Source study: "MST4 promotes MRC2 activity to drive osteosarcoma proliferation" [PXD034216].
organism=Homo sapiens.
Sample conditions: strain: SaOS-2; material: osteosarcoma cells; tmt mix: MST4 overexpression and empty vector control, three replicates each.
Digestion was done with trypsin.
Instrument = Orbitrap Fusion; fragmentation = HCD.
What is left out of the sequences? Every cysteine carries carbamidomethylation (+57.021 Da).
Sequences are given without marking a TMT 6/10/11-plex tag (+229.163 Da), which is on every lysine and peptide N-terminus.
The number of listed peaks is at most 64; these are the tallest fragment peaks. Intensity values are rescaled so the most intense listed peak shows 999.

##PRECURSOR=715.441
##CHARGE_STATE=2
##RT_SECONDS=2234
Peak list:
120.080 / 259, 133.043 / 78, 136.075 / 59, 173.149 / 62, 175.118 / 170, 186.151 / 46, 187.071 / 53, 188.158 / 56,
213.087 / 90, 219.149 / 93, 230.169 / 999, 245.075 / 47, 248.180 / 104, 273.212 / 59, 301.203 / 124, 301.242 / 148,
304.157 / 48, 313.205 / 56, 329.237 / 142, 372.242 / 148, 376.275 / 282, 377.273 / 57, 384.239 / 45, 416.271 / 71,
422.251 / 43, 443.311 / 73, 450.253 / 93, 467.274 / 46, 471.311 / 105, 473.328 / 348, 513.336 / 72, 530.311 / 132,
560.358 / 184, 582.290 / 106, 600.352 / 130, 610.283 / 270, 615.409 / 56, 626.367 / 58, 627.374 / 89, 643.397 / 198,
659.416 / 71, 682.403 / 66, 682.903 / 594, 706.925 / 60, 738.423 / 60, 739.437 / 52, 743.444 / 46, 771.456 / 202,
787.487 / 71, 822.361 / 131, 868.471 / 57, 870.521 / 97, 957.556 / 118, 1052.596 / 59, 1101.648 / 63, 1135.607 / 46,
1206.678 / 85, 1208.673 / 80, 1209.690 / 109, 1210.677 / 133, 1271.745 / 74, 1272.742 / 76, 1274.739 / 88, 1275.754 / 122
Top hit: VSNLQVSPK (prob. 0.99)
PTMs: only the fixed ones
Chemical formula: C58[13C]8H114N14[15N]2O18
Monoisotopic mass: 1428.8706 Da
Share of listed intensity explained: 40%
Backbone bonds with an ion: 8 of 8
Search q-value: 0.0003
Protein match: Phosphatidylinositol 4-phosphate 3-kinase C2 domain-containing subunit alpha (PIK3C2A, O00443)
Location: 253-261
Taxon: Homo sapiens
Order not shown by the fragments: none
Annotated peaks:
230.169	intact tag
301.242	a1
329.237	b1
376.275	y1
416.271	b2
473.328	y2
530.311	b3
560.358	y3
626.367	b4-NH3
643.397	b4
706.925	parent-NH3++
771.456	b5
787.487	y5
870.521	b6
957.556	b7
1101.648	y8